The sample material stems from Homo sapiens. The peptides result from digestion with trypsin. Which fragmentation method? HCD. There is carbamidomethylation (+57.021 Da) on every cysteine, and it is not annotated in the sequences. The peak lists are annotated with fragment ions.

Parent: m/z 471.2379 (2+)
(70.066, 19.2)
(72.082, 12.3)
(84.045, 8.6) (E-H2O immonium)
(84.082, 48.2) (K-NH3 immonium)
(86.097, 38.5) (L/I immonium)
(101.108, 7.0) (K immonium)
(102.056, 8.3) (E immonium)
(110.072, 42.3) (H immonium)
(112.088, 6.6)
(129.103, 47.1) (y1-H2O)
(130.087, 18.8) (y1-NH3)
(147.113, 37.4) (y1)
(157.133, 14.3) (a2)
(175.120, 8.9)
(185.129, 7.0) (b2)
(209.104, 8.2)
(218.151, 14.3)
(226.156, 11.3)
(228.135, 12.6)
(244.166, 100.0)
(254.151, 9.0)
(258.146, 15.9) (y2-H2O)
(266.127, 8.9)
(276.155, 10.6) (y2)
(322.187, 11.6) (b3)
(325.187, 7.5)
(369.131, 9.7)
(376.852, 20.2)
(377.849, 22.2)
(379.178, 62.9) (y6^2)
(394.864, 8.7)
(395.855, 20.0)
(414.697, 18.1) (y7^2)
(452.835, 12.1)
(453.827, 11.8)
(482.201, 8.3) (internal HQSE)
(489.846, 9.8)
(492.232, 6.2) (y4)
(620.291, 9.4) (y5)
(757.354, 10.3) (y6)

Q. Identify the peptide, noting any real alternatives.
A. LAHQSEEK
Posterior probability: 99%
Alternative assignments: none